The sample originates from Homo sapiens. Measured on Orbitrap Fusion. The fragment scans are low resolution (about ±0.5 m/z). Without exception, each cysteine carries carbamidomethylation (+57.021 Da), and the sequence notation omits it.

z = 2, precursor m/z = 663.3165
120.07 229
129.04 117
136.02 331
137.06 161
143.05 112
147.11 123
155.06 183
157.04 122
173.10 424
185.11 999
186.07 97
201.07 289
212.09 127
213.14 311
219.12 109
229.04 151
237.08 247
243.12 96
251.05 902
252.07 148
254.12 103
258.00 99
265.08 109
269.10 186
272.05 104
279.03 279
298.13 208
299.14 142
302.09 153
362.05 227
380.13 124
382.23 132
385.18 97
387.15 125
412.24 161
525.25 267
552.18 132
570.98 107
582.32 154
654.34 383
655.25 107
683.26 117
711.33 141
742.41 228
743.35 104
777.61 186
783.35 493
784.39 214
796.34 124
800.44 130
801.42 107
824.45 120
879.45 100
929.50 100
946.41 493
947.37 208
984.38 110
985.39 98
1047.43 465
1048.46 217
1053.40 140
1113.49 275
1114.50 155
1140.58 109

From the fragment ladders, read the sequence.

With m/z 663.3165 and charge 2+, the precursor has a neutral mass of 1324.618 Da.

y ladder (C-terminus first), start = water + proton (19.018):
y(n) 185.11: +166.09 = an unread stretch
y(n) 299.14: +114.03 = N
y(n) 412.24: +113.10 = L/I
y(n) 525.25: +113.01 = L/I
y(n) 783.35: +258.10 = a gap consistent with E + E
y(n) 946.41: +163.06 = Y
y(n) 1047.43: +101.02 = T
Difference between MH+ and the last y ion: 278.20 = a gap that fits D + Y, or F + M, or M + M(+15.99) (order open)

The b series goes from the N-terminus, and its starting value is a proton (1.007):
b2 279.03: +278.02 = a gap that fits D + Y, or F + M, or M + M(+15.99) (order open)
b3 380.13: +101.10 = T

Sequence with mass gaps: <gap 278.02>TY<gap 258.10>LLN<gap 166.09>. Any L could be I.

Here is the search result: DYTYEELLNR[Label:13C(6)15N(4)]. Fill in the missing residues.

The gap of 278.02 is DY, calculated 278.090.
The gap of 258.10 is EE, calculated 258.085.
The gap of 166.09 is R[Label:13C(6)15N(4)], calculated 166.109.
Peptide mass: 1324.617 Da (calculated).

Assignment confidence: 99%
Annotation:
| m/z | ion |
|---|---|
| 136.02 | imm. Y |
| 185.11 | y1+ |
| 251.05 | a2+ |
| 279.03 | b2+ |
| 299.14 | y2+ |
| 362.05 | b3-H2O+ |
| 380.13 | b3+ |
| 412.24 | y3+ |
| 525.25 | y4+ |
| 783.35 | y6+ |
| 784.39 | y6+ isotope |
| 946.41 | y7+ |
| 947.37 | y7+ isotope |
| 1047.43 | y8+ |
| 1048.46 | y8+ isotope |
| 1113.49 | a9+ |